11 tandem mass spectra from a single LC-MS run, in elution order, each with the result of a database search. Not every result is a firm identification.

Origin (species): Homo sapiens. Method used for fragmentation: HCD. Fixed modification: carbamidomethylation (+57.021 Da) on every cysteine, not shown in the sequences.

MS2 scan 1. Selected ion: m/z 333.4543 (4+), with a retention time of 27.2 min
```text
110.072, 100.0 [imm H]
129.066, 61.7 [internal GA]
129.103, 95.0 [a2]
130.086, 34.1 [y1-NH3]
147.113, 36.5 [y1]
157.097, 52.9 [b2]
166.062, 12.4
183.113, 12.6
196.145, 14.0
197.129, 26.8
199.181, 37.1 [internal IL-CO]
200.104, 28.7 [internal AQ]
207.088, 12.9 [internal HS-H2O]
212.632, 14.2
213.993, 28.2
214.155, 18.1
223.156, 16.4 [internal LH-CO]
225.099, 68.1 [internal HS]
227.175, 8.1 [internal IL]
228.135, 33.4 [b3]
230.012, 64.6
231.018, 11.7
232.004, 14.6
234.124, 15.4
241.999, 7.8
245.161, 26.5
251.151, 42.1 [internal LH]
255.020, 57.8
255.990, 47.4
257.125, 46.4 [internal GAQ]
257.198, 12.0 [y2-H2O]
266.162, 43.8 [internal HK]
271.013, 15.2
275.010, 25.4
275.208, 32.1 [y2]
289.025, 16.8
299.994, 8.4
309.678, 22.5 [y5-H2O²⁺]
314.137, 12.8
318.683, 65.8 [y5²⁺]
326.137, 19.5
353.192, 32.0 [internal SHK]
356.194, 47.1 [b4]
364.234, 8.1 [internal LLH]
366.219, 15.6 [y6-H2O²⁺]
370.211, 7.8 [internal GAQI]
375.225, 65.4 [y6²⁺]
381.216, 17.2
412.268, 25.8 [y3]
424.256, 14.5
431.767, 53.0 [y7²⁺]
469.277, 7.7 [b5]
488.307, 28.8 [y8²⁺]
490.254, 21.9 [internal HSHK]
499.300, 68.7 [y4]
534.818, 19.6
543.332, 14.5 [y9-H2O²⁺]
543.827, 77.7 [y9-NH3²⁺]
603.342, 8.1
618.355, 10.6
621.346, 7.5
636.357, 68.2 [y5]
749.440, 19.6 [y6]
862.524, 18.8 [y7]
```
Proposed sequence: VGAQILLHSHKK
Match confidence: almost certain, 99%
Alternative assignments: none found

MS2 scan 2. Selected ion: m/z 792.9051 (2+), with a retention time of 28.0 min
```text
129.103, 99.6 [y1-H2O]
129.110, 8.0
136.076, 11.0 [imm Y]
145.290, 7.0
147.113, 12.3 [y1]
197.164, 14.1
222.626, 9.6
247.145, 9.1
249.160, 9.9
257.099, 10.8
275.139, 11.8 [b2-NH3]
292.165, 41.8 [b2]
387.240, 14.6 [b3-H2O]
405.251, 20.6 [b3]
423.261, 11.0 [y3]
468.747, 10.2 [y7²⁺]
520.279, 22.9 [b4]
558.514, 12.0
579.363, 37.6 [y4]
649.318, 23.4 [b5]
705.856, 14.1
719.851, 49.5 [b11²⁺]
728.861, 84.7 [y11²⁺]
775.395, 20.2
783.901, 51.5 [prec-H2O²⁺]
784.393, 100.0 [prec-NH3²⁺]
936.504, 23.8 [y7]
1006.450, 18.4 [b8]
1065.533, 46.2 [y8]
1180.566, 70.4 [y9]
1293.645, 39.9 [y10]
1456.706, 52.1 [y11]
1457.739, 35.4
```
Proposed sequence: KYIDENQDRYIK
Match confidence: almost certain, 99%
Alternative assignments: none found

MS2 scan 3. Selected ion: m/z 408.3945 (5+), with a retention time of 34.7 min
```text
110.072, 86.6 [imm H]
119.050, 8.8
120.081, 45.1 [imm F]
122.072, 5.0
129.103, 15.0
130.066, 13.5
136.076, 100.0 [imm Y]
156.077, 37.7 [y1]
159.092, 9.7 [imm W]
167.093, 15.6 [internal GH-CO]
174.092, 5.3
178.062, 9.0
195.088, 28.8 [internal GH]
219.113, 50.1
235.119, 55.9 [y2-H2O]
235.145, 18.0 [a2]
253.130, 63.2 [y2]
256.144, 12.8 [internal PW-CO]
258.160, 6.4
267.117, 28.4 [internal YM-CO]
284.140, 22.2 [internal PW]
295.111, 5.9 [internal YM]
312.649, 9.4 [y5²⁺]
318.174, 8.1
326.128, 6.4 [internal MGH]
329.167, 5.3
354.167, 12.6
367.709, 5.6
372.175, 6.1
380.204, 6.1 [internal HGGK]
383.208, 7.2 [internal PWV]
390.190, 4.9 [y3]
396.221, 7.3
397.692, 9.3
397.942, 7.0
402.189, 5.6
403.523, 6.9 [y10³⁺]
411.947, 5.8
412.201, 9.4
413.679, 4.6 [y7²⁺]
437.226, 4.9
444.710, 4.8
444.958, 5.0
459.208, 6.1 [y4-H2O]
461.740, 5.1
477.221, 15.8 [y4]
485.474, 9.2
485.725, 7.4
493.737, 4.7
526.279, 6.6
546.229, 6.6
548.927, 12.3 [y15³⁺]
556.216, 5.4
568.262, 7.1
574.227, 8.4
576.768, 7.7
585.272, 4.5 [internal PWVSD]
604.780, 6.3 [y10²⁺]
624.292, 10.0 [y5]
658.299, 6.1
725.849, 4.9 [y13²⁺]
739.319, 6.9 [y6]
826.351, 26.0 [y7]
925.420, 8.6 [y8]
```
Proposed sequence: VYMGHGGKPWVSDFSHPH
Match confidence: almost certain, 99%
Alternative assignments: none found

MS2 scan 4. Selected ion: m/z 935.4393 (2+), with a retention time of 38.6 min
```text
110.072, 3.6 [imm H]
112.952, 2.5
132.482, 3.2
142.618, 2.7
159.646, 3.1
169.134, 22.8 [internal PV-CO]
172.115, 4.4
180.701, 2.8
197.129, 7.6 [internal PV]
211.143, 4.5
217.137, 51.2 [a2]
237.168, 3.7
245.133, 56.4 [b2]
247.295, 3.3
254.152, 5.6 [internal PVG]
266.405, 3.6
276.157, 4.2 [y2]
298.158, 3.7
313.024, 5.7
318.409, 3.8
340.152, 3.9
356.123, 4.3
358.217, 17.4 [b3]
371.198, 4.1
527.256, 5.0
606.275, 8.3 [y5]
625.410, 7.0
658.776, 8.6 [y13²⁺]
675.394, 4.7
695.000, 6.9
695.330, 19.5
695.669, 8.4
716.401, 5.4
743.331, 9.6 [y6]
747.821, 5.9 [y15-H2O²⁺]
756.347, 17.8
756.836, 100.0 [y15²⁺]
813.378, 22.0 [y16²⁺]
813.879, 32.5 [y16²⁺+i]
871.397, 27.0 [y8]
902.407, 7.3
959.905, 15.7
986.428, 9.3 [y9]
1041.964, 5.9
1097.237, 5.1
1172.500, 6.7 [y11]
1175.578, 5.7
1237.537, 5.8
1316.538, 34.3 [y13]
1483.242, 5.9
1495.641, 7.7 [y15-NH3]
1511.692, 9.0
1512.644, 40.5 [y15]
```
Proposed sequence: MLLPVGSADDGAHSQ[+0.9840]NEK
Match confidence: about even, 55%
Alternative assignments: MLLPVGSADDGAHSQN[+0.9840]EK - about even, 45%

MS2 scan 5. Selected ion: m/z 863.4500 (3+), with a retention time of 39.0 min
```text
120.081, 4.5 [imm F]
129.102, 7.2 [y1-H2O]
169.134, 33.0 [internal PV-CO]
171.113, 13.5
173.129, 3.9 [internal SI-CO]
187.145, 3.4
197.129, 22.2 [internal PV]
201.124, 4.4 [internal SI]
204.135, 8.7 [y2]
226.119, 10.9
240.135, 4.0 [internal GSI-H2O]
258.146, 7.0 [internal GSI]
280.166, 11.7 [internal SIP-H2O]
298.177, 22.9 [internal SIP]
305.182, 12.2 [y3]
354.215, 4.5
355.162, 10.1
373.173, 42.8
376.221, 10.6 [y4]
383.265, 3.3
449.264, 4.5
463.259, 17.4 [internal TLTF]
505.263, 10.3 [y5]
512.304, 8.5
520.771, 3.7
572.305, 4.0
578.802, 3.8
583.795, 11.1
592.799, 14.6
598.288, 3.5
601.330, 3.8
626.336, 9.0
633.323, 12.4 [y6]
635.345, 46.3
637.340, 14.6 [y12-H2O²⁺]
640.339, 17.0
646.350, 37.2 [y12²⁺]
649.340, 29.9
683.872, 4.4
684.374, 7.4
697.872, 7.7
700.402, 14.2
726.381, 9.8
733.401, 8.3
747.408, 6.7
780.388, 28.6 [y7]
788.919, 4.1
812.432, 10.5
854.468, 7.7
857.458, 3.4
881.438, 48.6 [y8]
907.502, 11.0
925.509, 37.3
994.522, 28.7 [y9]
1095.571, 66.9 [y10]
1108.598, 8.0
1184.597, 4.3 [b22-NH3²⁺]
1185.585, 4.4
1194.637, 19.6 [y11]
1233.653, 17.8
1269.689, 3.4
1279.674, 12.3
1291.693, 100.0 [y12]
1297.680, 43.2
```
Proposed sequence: [+43.0058]-VEPDLTREGGSIPVTLTFQEATGK
Match confidence: highly likely, 90%
Alternative assignments: none found

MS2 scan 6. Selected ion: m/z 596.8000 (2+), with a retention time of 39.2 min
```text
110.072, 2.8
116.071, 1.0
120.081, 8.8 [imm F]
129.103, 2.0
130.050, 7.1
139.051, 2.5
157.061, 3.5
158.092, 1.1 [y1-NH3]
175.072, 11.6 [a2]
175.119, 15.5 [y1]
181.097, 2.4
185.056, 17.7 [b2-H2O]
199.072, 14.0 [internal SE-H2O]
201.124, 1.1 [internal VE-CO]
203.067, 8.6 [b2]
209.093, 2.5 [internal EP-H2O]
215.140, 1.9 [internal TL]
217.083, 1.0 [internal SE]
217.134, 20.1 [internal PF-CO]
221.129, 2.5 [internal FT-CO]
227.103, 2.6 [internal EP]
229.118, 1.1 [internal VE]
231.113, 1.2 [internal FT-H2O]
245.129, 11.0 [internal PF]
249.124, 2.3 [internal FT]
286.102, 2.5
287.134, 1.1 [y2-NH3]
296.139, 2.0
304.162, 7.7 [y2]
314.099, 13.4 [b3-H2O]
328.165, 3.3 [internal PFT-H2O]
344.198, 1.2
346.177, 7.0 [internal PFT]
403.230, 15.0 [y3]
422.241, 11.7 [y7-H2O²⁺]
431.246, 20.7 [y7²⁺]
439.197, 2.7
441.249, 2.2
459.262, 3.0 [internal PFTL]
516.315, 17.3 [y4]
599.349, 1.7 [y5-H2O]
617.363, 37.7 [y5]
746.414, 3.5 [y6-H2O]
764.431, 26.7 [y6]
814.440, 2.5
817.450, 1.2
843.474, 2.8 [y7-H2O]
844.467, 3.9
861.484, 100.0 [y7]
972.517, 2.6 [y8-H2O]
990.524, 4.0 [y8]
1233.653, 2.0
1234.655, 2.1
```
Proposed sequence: DSEPFTLVER
Match confidence: highly likely, 90%
Alternative assignments: none found

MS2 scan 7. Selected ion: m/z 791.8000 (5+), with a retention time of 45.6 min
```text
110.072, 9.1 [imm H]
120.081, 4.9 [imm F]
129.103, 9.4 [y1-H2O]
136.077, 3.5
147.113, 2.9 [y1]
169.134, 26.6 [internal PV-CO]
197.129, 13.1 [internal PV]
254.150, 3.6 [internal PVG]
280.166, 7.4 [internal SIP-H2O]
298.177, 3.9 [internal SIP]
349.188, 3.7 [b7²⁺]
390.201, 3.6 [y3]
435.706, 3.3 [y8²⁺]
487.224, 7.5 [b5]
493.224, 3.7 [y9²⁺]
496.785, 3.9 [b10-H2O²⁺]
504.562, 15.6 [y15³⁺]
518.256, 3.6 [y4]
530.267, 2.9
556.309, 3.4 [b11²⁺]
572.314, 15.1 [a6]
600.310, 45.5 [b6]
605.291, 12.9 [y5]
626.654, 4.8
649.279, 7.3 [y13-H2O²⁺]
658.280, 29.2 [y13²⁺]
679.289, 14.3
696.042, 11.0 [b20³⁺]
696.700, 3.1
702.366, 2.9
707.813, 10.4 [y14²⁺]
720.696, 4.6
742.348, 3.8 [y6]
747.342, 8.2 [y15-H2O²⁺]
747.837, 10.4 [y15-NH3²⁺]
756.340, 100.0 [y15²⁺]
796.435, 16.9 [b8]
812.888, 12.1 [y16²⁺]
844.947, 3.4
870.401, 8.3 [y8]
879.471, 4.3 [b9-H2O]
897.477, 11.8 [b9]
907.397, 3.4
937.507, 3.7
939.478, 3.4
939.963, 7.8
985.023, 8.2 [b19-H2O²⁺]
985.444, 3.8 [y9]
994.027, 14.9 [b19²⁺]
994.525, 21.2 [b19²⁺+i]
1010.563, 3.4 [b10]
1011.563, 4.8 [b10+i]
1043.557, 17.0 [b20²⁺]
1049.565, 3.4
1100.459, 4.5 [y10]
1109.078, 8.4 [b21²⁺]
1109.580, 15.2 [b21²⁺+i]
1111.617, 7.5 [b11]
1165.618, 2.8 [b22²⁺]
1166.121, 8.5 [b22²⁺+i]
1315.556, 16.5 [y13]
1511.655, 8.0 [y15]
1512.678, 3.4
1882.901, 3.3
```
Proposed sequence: REGGSIPVTLTFQEATGKNVMLLPVGSADDGAHSQNEK via the M+1 peak
Match confidence: highly likely, 90%
Alternative assignments: none found

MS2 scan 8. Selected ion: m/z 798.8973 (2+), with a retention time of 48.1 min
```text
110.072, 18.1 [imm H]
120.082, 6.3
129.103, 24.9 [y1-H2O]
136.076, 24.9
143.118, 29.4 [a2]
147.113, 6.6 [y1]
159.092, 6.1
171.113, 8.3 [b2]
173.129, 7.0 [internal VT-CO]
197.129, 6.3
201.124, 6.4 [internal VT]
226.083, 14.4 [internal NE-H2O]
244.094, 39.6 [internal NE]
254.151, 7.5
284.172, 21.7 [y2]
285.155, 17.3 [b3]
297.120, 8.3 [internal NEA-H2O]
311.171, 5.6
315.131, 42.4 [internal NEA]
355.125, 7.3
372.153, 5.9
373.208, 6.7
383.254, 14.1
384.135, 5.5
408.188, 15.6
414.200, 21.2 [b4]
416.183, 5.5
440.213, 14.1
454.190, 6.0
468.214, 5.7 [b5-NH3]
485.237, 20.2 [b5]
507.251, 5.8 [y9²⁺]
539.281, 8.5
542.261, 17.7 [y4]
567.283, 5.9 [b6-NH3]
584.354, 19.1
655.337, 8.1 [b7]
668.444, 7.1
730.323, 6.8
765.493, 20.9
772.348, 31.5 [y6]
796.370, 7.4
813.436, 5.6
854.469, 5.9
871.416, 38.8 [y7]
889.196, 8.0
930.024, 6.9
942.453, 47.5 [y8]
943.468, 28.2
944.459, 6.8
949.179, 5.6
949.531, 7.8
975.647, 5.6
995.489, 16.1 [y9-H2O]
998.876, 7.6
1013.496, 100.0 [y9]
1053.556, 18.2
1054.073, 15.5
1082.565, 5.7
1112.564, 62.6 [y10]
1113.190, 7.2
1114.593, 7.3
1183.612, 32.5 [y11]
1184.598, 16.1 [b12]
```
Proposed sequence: GINEAVAAVTEEEHK
Match confidence: almost certain, 99%
Alternative assignments: none found

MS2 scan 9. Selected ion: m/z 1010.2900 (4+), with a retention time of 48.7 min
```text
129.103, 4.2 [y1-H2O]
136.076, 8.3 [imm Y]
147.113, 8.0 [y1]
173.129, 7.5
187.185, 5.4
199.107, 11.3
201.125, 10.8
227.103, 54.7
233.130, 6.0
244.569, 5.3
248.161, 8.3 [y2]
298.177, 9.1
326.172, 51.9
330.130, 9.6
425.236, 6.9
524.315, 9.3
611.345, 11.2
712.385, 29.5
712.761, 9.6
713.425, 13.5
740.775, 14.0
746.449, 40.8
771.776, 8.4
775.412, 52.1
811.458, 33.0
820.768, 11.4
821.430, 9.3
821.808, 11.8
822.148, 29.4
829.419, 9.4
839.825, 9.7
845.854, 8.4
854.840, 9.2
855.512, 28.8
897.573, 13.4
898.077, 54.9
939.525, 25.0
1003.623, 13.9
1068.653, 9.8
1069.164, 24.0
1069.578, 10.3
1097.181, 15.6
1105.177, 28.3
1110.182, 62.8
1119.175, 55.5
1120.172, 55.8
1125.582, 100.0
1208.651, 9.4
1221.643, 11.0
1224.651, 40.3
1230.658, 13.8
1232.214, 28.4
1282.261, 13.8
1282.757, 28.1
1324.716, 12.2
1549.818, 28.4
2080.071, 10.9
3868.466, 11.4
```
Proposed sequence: [+42.0106]-MMLLTKMLLTEILLDVTDEEIYYVAKDAHRKATK
Match confidence: about even, 55%
Alternative assignments: none of these - about even, 45%

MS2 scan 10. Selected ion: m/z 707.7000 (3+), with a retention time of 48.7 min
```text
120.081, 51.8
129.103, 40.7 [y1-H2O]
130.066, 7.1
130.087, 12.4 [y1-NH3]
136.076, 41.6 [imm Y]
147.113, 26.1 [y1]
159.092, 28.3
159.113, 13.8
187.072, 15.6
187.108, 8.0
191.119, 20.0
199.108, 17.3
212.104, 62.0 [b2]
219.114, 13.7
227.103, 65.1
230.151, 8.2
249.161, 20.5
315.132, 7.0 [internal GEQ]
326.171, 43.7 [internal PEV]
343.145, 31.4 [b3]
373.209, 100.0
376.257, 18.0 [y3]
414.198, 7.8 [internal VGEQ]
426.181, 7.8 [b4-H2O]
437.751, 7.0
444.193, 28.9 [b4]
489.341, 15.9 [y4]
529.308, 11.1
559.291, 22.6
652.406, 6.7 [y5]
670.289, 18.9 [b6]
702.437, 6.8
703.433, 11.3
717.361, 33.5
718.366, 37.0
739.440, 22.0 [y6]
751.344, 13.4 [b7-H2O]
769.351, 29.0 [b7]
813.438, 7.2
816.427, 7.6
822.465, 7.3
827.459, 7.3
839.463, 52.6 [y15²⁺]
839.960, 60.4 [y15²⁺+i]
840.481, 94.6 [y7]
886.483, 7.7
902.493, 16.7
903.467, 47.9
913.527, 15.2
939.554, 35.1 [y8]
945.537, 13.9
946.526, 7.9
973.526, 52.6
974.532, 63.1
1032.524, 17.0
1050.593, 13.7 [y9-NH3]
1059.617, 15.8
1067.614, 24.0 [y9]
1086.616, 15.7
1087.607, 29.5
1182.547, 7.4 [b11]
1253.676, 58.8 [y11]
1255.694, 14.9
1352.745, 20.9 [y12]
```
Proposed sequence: PNMTPEVVGEQVTSYLTKK
Match confidence: almost certain, 99%
Alternative assignments: none found

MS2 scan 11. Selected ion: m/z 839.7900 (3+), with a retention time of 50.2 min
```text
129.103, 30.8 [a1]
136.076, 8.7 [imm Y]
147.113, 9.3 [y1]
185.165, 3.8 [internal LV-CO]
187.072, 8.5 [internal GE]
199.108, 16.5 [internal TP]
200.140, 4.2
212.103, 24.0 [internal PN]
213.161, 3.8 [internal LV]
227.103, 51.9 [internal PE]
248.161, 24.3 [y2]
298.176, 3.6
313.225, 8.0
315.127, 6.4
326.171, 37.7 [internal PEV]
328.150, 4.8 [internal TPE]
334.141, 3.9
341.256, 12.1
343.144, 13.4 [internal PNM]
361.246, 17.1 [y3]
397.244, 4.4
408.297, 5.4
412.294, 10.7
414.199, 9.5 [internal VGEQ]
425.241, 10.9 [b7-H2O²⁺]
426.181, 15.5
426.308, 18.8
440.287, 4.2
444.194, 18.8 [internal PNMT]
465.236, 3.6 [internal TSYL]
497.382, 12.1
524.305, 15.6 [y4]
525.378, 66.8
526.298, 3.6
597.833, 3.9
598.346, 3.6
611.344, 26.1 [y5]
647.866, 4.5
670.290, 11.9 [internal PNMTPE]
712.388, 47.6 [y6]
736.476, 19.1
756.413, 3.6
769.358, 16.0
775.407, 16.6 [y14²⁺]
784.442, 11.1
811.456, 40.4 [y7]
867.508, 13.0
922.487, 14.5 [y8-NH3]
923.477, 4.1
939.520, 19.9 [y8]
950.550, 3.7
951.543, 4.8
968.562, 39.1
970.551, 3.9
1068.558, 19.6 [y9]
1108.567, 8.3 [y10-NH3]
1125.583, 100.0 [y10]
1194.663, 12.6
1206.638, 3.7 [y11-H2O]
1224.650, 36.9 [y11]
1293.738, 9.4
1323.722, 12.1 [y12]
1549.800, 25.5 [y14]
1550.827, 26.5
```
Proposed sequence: [+43.0058]-IRLVPNMTPEVVGEQVTSYLTK
Match confidence: almost certain, 99%
Alternative assignments: none found